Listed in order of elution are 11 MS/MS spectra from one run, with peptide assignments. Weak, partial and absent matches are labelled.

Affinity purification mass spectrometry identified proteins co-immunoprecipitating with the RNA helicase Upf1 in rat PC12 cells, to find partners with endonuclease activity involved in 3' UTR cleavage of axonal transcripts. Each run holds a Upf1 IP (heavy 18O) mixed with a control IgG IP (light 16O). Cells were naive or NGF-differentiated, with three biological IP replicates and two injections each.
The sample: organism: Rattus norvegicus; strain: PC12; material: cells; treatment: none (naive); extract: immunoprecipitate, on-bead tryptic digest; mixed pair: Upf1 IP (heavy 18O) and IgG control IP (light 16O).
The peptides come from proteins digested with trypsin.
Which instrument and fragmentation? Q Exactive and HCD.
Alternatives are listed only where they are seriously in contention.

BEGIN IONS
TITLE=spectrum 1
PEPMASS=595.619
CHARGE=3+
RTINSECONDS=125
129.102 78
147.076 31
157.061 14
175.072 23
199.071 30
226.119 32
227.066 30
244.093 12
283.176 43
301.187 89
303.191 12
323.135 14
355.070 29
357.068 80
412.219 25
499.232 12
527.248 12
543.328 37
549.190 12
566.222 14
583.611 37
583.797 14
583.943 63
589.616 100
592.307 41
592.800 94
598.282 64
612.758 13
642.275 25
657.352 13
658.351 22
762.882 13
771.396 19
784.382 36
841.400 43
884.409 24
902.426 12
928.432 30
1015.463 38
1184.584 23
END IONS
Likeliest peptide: EDNNKPGKEDDNKPGK
Probability: 50%
Also possible: EDNNKPGKEDDKNPGK (confidence 35%); another sequence or form (confidence 15%)
The fragments do not clearly separate these candidates.
Measured neutral mass: 1783.835 Da
Peaks accounted for (first sequence):
- precursor-H2O+++, 589.616
- y11++, 592.800
- y3, 301.187
- y1-H2O, 129.102
- y3-H2O, 283.176
- y5, 543.328
- b2-H2O, 227.066
- int(PGKE), 412.219
- int(PGKEDD), 642.275
- y8-H2O, 884.409
- y11, 1184.584
- y6, 658.351
- y11-H2O++, 583.797
- b11-H2O++, 612.758
- int(PGKED), 527.248
- y8, 902.426

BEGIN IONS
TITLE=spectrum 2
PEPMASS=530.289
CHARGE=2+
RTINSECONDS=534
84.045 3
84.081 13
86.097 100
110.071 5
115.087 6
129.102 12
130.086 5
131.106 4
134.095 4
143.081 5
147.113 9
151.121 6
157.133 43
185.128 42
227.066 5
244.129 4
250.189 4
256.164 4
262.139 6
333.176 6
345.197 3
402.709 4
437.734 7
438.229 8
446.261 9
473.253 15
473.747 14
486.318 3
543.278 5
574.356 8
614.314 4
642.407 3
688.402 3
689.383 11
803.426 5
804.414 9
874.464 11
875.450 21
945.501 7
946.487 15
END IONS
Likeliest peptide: IAADN[Deamidated]KLADK
Probability: 99%
Mods: deamidation on N5; Measured neutral mass: 1058.563 Da
Peaks accounted for:
- imm. L/I, 86.097
- a2, 157.133
- b2, 185.128
- y8, 875.450
- y9, 946.487
- y9++, 473.747
- imm. K-NH3, 84.081
- y1-H2O, 129.102
- y6, 689.383
- y4, 446.261
- y1, 147.113
- y7, 804.414
- y8++, 438.229
- y5, 574.356
- y3, 333.176
- y2, 262.139
- int(AA-CO), 115.087
- int(AA), 143.081
- y1-NH3, 130.086
- b6, 614.314
- y2-H2O, 244.129
- y7++, 402.709
- b3, 256.164
- y6++, 345.197

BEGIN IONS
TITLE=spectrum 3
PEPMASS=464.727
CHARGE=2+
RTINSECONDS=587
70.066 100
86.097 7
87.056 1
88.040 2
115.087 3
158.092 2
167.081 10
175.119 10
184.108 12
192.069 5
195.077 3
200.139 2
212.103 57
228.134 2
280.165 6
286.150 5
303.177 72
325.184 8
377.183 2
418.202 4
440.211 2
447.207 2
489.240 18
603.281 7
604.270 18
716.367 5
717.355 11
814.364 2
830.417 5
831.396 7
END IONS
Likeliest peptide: PNLN[Deamidated]ADQR
Probability: 99%
Mods: deamidation on N4; Measured neutral mass: 927.439 Da
Peaks accounted for:
- imm. P, 70.066
- y2, 303.177
- b2, 212.103
- y4, 489.240
- y5, 604.270
- a2, 184.108
- y6, 717.355
- y1, 175.119
- b3, 325.184
- y7, 831.396
- imm. L/I, 86.097
- y2-NH3, 286.150
- y3, 418.202
- b2-NH3, 195.077
- int(NL-CO), 200.139
- imm. D, 88.040
- y7-NH3, 814.364
- b4, 440.211
- y1-NH3, 158.092
- int(NL), 228.134
- imm. N, 87.056

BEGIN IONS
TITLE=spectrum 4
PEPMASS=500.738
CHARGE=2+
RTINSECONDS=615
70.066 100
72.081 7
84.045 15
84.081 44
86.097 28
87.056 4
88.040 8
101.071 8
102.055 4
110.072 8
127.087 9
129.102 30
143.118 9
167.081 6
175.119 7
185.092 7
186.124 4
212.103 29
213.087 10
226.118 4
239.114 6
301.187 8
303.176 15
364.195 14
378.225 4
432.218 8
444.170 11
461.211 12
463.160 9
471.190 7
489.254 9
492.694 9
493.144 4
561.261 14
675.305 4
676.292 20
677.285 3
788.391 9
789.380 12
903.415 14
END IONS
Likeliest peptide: PNLN[Deamidated]EEQR
Probability: 70%
Also possible: PN[Deamidated]LNEEQR (confidence 30%)
Positional isomers that this scan does not fully resolve.
Measured neutral mass: 999.461 Da
Peaks accounted for (first sequence):
- imm. P, 70.066
- b2, 212.103
- imm. L/I, 86.097
- y5, 676.292
- imm. E-H2O, 84.045
- y2, 303.176
- y7, 903.415
- y4, 561.261
- y6, 789.380
- y3, 432.218
- imm. Q, 101.071
- y1, 175.119
- imm. E, 102.055
- imm. N, 87.056

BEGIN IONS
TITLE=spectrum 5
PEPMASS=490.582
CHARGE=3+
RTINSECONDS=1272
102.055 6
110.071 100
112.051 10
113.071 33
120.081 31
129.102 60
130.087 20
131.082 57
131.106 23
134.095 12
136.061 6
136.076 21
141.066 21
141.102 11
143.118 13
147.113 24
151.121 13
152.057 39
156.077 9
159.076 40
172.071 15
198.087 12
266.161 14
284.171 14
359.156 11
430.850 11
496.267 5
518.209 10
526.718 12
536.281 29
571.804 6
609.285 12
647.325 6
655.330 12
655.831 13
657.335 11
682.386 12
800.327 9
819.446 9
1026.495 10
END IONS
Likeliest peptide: GTGN[Deamidated]FTAHGDIIHK selected as M+1
Probability: 45%
Also possible: GTGNFTAHGDIIHK selected as M+2 (confidence 40%); another sequence or form (confidence 15%)
The extra dalton could be deamidation or an isotope peak.
Measured neutral mass: 1468.724 Da (M+1 peak)
Peaks accounted for (first sequence):
- imm. H, 110.071
- y1-H2O, 129.102
- a2, 131.082
- b2, 159.076
- imm. F, 120.081
- y1, 147.113
- b2-H2O, 141.066
- y1-NH3, 130.087
- y2, 284.171
- y2-H2O, 266.161
- y12++, 655.831
- b3-H2O, 198.087
- y6, 682.386
- y7, 819.446
- y9++, 496.267

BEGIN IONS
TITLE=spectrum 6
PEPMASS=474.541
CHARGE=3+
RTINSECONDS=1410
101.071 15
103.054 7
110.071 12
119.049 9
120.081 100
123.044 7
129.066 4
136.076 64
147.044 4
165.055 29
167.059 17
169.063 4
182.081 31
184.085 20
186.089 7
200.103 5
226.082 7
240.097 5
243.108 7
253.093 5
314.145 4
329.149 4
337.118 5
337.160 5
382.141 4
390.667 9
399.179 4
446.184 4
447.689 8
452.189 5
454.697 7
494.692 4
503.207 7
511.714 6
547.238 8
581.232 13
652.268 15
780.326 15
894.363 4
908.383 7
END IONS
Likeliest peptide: AQHDEAQQNAFY
Probability: 99%
Mods: none; Measured neutral mass: 1420.601 Da
Peaks accounted for:
- imm. F, 120.081
- imm. Y, 136.076
- y1, 182.081
- b6, 652.268
- b7, 780.326
- imm. Q, 101.071
- b5, 581.232
- imm. H, 110.071
- b7++, 390.667
- b10++, 547.238
- int(NA), 186.089
- b8++, 454.697
- b8, 908.383
- int(QN), 243.108
- b9-NH3++, 503.207
- b9++, 511.714
- b4, 452.189
- b2, 200.103
- int(HD), 253.093
- b3, 337.160
- b8-NH3++, 446.184
- int(QNA), 314.145
- y2, 329.149

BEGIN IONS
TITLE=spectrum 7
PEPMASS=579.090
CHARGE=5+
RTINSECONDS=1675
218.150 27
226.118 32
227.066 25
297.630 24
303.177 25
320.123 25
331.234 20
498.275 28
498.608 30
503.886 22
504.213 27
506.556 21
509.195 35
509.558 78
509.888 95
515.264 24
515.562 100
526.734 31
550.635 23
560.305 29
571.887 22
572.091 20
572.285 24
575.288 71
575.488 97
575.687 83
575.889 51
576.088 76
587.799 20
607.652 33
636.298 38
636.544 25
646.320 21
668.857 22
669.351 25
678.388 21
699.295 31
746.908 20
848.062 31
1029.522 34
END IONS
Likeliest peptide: EDGNKPGKEDGN[Deamidated]GVHVVKPGDTVNDIAK selected as M+1
Probability: 45%
Also possible: EDGN[Deamidated]KPGKEDGNGVHVVKPGDTVNDIAK selected as M+1 (confidence 35%); another sequence or form (confidence 20%)
Measured neutral mass: 2890.414 Da (M+1 peak)
Peaks accounted for (first sequence):
- precursor-NH3^5, 575.488
- precursor-NH3^5 iso1, 575.687
- precursor-NH3^5 iso3, 576.088
- precursor-H2O^5, 575.288
- precursor-NH3^5 iso2, 575.889
- y10, 1029.522
- y18+++, 607.652
- b10-H2O++, 526.734
- y14+++ iso1, 498.608
- y5, 560.305
- y14+++, 498.275
- y2, 218.150
- b2-H2O, 227.066
- y10++, 515.264
- y3, 331.234
- y14++, 746.908

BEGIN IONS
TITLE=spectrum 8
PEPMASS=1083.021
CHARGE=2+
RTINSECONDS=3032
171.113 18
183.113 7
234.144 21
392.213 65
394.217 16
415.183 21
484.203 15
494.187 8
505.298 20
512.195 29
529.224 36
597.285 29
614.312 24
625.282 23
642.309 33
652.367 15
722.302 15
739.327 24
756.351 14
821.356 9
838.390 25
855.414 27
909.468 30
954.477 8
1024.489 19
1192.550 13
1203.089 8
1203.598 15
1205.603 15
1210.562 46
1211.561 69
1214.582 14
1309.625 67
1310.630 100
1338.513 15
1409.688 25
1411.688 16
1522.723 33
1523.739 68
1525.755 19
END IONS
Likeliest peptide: LGEDNINVVEGN[Deamidated]EQFISASK selected as M+1
Probability: 90%
Mods: deamidation on N12; Measured neutral mass: 2164.027 Da (M+1 peak)
Peaks accounted for:
- y12 iso1, 1310.630
- y11 iso1, 1211.561
- y14 iso1, 1523.739
- y12, 1309.625
- y4, 392.213
- y11, 1210.562
- b5, 529.224
- y14, 1522.723
- b6, 642.309
- y8, 909.468
- b5-NH3, 512.195
- b8, 855.414
- b8-NH3, 838.390
- a6, 614.312
- b7-NH3, 739.327
- b6-NH3, 625.282
- y2, 234.144
- b4, 415.183
- y5, 505.298
- y9, 1024.489
- b2, 171.113
- y6, 652.367
- b7, 756.351
- y11-H2O, 1192.550

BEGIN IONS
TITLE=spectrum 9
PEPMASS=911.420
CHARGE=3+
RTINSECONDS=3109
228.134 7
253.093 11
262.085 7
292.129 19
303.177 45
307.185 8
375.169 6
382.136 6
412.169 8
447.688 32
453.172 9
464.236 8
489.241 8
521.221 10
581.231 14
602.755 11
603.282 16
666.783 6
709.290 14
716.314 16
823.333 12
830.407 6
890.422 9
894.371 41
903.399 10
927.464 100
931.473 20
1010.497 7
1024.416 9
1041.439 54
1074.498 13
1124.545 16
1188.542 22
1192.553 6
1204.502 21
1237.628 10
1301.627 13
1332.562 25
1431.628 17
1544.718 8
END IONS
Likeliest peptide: HDEAQQNAFYQVLNM[Oxidation]PNLNADQR
Probability: 99%
Mods: oxidation on M15; Measured neutral mass: 2731.238 Da
Peaks accounted for:
- y8, 927.464
- b9, 1041.439
- y2, 303.177
- b8, 894.371
- b8++, 447.688
- b11, 1332.562
- y10, 1188.542
- b10, 1204.502
- int(YQ), 292.129
- b12, 1431.628
- y10-CH4SO, 1124.545
- b12++, 716.314
- y5, 603.282
- b6, 709.290
- b5, 581.231
- y11, 1301.627
- y9, 1074.498
- b7, 823.333
- b10++, 602.755
- b2, 253.093
- y11-CH4SO, 1237.628
- b9++, 521.221
- b15++, 903.399
- b4, 453.172
- b9-NH3, 1024.416
- b7++, 412.169
- y4, 489.241
- y8++, 464.236
- b13, 1544.718
- int(QV), 228.134
- y9-CH4SO, 1010.497
- int(NM[Oxidation]), 262.085
- int(LNM[Oxidation]), 375.169
- y7, 830.407
- b3, 382.136
- b11++, 666.783

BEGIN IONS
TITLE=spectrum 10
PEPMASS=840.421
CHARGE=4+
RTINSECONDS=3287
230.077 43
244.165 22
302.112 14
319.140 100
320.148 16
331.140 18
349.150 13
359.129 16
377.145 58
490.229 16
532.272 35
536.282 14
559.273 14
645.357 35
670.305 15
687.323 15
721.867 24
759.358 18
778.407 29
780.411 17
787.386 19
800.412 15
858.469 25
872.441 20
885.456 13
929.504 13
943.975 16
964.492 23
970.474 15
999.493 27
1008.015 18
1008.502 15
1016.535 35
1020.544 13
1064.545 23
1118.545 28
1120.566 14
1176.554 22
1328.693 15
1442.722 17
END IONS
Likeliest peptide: NGFIQSLKDDPSQSNN[Deamidated]LLGEAQKLNDSQAPK selected as M+1
Probability: 30%
Also possible: NGFIQSLKDDPSQSN[Deamidated]NLLGEAQKLNDSQAPK selected as M+1 (confidence 25%); another sequence or form (confidence 45%)
Measured neutral mass: 3357.655 Da (M+1 peak)
Peaks accounted for (first sequence):
- b3, 319.140
- b10, 1118.545
- y18++, 964.492
- y2, 244.165
- y8, 872.441
- y7, 759.358
- y12, 1328.693
- y21++, 1120.566
- b3-NH3, 302.112

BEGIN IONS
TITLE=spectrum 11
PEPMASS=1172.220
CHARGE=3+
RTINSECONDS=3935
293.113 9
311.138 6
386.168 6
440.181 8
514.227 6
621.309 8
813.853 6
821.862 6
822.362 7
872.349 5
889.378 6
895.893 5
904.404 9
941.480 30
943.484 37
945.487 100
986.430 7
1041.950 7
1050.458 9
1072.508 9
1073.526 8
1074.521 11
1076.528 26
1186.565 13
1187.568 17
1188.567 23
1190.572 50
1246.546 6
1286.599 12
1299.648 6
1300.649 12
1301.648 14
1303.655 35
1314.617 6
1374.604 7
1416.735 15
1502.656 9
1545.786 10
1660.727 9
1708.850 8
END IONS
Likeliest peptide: ADAQQNNFNKDQQSAFYEILNMPNLNEAQR selected as M+3
Probability: 90%
Mods: none; Measured neutral mass: 3513.638 Da (M+3 peak)
Peaks accounted for:
- y8, 941.480
- y10 iso2, 1188.567
- y10 iso1, 1187.568
- y11 iso2, 1301.648
- y10, 1186.565
- y11 iso1, 1300.649
- b18++, 1050.458
- b13, 1502.656
- b16++, 904.404
- b15, 1660.727
- int(FYE), 440.181
- b15-NH3++, 822.362
- b18-NH3++, 1041.950
- b12, 1374.604
- y11, 1299.648
- b15-H2O++, 821.862
- b4, 386.168
- b8, 889.378
- b11, 1246.546
- b5, 514.227
- b8-NH3, 872.349
- b16-NH3++, 895.893